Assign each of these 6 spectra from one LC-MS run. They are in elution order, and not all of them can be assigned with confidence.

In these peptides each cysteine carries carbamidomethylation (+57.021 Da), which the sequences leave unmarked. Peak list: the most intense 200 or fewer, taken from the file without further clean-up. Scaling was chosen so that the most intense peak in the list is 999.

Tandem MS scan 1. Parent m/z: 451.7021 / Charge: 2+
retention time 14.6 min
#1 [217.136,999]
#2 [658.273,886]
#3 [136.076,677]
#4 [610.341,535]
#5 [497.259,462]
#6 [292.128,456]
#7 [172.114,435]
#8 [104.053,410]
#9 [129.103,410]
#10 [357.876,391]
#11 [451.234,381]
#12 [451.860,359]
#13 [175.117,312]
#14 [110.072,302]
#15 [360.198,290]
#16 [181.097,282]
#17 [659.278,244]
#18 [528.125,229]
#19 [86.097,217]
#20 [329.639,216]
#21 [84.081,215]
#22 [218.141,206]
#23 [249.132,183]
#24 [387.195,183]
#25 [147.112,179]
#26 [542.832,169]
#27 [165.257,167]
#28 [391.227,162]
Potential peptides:
1. MIGEHCR 65%
2. none of these 35%
Measured neutral mass: 901.390 Da
Fragment assignments: y1 (175.117), y5 (658.273), y5++ (329.639), y4-H2O++ (292.128), a2 (217.136), imm. L/I (86.097), imm. M (104.053), imm. H (110.072), a2 isotope (218.141), y5 isotope (659.278)

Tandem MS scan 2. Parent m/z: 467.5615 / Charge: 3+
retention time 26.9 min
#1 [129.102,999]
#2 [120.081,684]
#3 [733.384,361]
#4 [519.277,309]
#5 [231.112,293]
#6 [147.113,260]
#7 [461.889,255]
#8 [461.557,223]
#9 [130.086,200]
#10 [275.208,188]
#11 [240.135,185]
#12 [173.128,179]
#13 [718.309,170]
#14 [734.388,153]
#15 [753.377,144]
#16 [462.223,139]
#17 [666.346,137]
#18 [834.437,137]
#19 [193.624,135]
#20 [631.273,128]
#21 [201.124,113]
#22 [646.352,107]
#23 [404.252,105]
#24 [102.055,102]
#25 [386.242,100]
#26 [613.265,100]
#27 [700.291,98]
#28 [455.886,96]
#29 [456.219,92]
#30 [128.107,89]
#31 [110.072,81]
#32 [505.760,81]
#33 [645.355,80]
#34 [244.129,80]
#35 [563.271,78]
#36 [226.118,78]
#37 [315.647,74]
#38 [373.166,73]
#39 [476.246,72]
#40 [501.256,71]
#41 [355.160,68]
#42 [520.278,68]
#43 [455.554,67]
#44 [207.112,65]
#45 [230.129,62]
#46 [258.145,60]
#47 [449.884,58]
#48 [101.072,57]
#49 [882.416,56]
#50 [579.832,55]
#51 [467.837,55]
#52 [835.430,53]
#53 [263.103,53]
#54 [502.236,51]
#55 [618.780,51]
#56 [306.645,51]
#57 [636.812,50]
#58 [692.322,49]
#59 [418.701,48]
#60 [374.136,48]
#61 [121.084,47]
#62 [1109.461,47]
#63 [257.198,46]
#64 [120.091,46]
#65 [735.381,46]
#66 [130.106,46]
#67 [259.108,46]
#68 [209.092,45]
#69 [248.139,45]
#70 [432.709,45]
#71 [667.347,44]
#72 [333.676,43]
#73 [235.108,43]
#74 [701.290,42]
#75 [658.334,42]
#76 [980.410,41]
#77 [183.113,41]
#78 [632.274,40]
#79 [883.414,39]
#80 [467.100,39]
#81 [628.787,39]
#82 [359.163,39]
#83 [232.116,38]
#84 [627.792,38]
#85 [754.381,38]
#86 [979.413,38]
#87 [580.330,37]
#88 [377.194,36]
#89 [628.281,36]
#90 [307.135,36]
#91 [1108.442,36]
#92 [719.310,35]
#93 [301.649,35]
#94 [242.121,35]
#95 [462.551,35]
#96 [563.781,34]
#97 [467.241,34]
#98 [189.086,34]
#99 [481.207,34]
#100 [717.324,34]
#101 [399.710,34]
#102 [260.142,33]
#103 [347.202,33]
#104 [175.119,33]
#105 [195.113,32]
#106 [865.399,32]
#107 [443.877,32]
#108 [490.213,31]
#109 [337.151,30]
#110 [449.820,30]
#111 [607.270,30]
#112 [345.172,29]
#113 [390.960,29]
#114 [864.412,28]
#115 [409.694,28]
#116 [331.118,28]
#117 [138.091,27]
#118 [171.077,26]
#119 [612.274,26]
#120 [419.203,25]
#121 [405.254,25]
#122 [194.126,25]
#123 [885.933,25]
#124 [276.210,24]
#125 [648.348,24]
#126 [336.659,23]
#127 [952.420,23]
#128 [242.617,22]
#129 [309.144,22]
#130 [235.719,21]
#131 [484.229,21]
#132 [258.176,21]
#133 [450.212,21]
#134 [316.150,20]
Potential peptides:
1. QFDKESFDEKK 99%
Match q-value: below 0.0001
Measured neutral mass: 1399.663 Da
Order taken from the database: K4-E5
Fragment assignments: y1 (147.113), y2 (275.208), y3 (404.252), y4 (519.277), y4++ (260.142), y5 (666.346), y5++ (333.676), y6 (753.377), y6++ (377.194), y8++ (505.760), y9++ (563.271), y10++ (636.812), b7 (882.416), b10++ (627.792), y1-H2O (129.102), y1-NH3 (130.086), y2-H2O (257.198), y3-H2O (386.242), y3-H2O++ (193.624), y5-H2O (648.348), y6-H2O (735.381), y7-H2O (864.412), y7-NH3 (865.399), y7-H2O++ (432.709), b2-NH3 (259.108), b3-NH3 (374.136), b4-NH3 (502.236), b5-NH3 (631.273), b5-H2O++ (315.647), b6-H2O (717.324), b6-NH3 (718.309), b6-H2O++ (359.163), b8-H2O (979.413), b8-NH3 (980.410), b8-H2O++ (490.213), b9-H2O (1108.442), b9-NH3 (1109.461), b10-H2O++ (618.780), a1 (101.072), a2 (248.139), p-H2O+++ (461.557), p-NH3+++ (461.889), internal-SF-CO (207.112), internal-SF (235.108), internal-KE-H2O (240.135), internal-DK (244.129), internal-KE (258.145), internal-FD (263.103), imm. E (102.055), imm. F (120.081), imm. F isotope (121.084), y1-H2O isotope (130.106), y3-H2O++ isotope (194.126), y2 isotope (276.210), b5-H2O++ isotope (316.150), y3 isotope (405.254), p-NH3+++ isotope (462.223), y4 isotope (520.278), b5-NH3 isotope (632.274), y5 isotope (667.347), b6-NH3 isotope (719.310), y6 isotope (754.381), b7 isotope (883.414)
Probable co-eluting peptide: VTSGLETAR (2+, m/z 467.25): y1 (175.119), b2 (201.124), y3 (347.202), y4 (476.246), y6 (646.352), y7 (733.384), y8 (834.437)

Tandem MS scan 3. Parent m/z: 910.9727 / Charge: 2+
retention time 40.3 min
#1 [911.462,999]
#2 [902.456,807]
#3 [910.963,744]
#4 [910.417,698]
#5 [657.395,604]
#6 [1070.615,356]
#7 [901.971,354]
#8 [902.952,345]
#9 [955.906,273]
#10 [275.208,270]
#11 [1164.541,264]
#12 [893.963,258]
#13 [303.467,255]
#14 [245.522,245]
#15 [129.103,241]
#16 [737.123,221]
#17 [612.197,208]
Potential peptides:
1. QSDEYKNSVLPADVKK 60%
2. none of these 40%
Measured neutral mass: 1819.931 Da
Fragment assignments: y2 (275.208), y6 (657.395), y10 (1070.615), b10 (1164.541), y1-H2O (129.103), p-H2O++ (901.971), p-NH3++ (902.456), p-NH3++ isotope (902.952)

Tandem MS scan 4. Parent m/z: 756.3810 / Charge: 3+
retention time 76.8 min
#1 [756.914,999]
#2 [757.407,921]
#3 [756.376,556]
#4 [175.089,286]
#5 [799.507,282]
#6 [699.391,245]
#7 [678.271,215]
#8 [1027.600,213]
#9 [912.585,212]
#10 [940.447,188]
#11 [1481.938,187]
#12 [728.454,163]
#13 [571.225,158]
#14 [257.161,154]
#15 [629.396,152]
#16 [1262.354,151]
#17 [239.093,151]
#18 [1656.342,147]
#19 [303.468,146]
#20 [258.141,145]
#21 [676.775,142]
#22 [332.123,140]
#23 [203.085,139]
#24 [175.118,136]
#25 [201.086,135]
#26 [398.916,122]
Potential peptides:
1. AMKEYHSM[Oxidation]M[Oxidation]VDIAVQLIQK 75%
2. AM[Oxidation]KEYHSMM[Oxidation]VDIAVQLIQK 5%
3. AM[Oxidation]KEYHSM[Oxidation]MVDIAVQLIQK 5%
Measured neutral mass: 2266.121 Da
Fragment assignments for the leading candidate: y5 (629.396), y6 (728.454), y7 (799.507), y8 (912.585), y9 (1027.600), b2 (203.085), b9++ (571.225), b11++ (678.271), b16++ (940.447), y2-H2O (257.161), y2-NH3 (258.141), a2 (175.089), p+++ (756.376)

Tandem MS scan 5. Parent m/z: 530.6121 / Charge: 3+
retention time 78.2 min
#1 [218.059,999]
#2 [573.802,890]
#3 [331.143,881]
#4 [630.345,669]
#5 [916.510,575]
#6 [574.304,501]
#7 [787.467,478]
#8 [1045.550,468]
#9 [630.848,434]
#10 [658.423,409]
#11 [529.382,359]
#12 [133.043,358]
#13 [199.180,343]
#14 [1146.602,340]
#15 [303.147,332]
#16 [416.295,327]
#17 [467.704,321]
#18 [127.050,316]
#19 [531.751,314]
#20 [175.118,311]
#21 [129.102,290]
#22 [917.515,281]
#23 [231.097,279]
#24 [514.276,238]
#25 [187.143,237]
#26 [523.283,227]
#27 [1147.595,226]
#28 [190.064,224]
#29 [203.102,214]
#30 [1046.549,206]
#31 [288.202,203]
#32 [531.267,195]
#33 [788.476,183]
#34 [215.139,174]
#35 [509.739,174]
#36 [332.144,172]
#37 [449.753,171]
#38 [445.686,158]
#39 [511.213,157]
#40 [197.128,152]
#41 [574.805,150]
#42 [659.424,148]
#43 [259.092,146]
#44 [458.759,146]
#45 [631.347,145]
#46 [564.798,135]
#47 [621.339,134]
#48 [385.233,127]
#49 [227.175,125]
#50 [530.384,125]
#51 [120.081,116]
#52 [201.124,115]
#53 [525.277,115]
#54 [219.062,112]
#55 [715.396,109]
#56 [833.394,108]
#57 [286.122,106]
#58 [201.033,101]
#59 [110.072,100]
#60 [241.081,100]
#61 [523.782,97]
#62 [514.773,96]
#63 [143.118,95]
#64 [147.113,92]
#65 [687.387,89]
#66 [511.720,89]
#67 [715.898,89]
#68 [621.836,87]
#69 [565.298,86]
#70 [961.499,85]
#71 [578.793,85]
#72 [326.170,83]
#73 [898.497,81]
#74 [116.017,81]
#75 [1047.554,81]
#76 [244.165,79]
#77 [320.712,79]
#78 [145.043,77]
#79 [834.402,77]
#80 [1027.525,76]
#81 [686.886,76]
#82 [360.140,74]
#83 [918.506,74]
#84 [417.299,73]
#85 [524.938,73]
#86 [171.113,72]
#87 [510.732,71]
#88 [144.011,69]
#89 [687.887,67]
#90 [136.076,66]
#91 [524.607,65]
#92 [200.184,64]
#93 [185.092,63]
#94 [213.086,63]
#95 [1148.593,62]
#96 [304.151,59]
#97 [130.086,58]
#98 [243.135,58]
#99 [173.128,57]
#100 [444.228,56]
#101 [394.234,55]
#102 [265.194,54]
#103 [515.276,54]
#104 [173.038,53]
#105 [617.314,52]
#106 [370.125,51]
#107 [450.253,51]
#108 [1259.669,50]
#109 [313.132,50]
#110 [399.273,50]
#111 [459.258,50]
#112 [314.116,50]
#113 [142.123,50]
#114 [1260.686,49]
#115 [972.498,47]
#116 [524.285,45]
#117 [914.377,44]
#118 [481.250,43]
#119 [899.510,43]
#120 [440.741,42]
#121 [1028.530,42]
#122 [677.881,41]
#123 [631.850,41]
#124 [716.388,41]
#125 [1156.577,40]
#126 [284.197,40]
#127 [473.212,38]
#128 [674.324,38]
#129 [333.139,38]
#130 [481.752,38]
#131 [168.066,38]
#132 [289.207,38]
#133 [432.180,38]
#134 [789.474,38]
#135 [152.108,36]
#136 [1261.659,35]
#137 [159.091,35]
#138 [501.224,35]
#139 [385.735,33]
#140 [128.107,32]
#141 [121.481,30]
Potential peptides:
1. CGILTEEEELKIR 99%
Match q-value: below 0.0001
Measured neutral mass: 1588.814 Da
Order taken from the database: none
Fragment assignments: y1 (175.118), y2 (288.202), y3 (416.295), y4++ (265.194), y5 (658.423), y6 (787.467), y6++ (394.234), y7 (916.510), y7++ (458.759), y8 (1045.550), y8++ (523.283), y9 (1146.602), y9++ (573.802), y10++ (630.345), y11++ (686.886), y12++ (715.396), b2 (218.059), b3 (331.143), b4 (444.228), y3-NH3 (399.273), y5-H2O++ (320.712), y6-H2O++ (385.233), y7-H2O (898.497), y7-H2O++ (449.753), y8-H2O++ (514.276), y9-H2O++ (564.798), y10-H2O++ (621.339), y11-H2O++ (677.881), b3-H2O (313.132), a1 (133.043), a2 (190.064), a3 (303.147), p-H2O+++ (524.607), p-NH3+++ (524.938), internal-GI-CO (143.118), internal-GI (171.113), internal-LT-CO (187.143), internal-LT-H2O (197.128), internal-IL-CO (199.180), internal-TE-CO (203.102), internal-TE-H2O (213.086), internal-LT (215.139), internal-IL (227.175), internal-TE (231.097), internal-EE-H2O (241.081), internal-EL (243.135), internal-EE (259.092), internal-GIL (284.197), internal-TEE (360.140), internal-IL-CO isotope (200.184), b2 isotope (219.062), y2 isotope (289.207), a3 isotope (304.151), b3 isotope (332.144), y6-H2O++ isotope (385.735), y3 isotope (417.299), y7-H2O++ isotope (450.253), y7++ isotope (459.258), y8-H2O++ isotope (514.773), y8-H2O++ 2nd isotope (515.276), y8++ isotope (523.782), y8++ 2nd isotope (524.285), p-NH3+++ isotope (525.277), y9-H2O++ isotope (565.298), y9++ isotope (574.304), y9++ 2nd isotope (574.805), y10-H2O++ isotope (621.836), y10++ isotope (630.848), y10++ 2nd isotope (631.347), y10++ 3rd isotope (631.850), y5 isotope (659.424), y11++ isotope (687.387), y11++ 2nd isotope (687.887), y12++ isotope (715.898), y6 isotope (788.476), y6 2nd isotope (789.474), y7 isotope (917.515), y8 isotope (1046.549), y8 2nd isotope (1047.554), y9 isotope (1147.595), y9 2nd isotope (1148.593)

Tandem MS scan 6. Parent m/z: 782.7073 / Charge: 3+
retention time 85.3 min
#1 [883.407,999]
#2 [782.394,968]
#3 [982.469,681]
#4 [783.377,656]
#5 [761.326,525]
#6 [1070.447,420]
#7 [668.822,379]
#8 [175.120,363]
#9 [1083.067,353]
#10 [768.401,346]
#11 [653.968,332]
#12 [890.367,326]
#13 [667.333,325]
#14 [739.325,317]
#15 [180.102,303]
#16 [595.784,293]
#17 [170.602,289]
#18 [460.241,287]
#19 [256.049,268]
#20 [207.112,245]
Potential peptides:
1. YAETHKDCVFLVDTYDTIR 90%
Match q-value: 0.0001
Measured neutral mass: 2345.100 Da
Order taken from the database: Y1-L11, Y15-I18
Fragment assignments: y1 (175.120), y5 (667.333), y6 (768.401), y7 (883.407), y8 (982.469), a2 (207.112)

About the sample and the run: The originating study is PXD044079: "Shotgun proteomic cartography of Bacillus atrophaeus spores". Source organism: Bacillus atrophaeus ATCC 9372. Conditions of this sample: strain: ATCC 9372; material: spores; extract: SDS-PAGE single band, trypsin digest. Digested with trypsin. Instrument of acquisition: Q Exactive HF.